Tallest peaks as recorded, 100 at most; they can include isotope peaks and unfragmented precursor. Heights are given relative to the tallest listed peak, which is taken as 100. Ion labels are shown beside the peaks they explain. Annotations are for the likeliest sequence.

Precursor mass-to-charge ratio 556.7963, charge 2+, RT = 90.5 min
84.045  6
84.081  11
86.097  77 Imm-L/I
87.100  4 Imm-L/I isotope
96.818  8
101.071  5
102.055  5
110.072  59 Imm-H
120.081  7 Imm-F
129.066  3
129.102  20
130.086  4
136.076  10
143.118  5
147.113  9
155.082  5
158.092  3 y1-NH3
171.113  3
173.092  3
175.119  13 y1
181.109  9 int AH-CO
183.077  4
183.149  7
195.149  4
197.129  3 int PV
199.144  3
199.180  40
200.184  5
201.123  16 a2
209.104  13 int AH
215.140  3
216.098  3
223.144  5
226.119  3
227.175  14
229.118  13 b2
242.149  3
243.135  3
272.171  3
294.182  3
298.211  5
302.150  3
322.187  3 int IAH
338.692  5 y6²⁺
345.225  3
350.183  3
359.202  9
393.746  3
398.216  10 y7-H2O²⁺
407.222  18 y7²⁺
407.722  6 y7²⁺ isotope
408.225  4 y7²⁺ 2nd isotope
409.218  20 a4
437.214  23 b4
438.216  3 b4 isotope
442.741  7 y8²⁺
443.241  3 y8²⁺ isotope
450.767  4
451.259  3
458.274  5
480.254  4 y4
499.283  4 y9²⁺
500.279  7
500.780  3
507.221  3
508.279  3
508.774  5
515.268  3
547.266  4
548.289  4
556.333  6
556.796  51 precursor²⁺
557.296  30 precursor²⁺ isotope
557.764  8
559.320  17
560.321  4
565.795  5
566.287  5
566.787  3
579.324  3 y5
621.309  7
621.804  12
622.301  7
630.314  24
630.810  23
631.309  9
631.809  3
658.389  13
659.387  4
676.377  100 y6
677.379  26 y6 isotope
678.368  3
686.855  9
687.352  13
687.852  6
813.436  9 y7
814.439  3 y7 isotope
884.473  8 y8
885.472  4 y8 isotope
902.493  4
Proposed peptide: DIAHPVFTGR
Confidence: almost certain
Modifications: none
Formula: C50H77N15O14
Calculated monoisotopic mass: 1111.5774 Da
Matched intensity: 55%
Bond coverage: 7 of 9
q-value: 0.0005
Neutral mass: 1111.578 Da
Order not fixed by the main ion series: F7-G9

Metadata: The sample: organism: Synechococcus; treatment: uninfected. Digest: trypsin. Instrument: Q Exactive, HCD.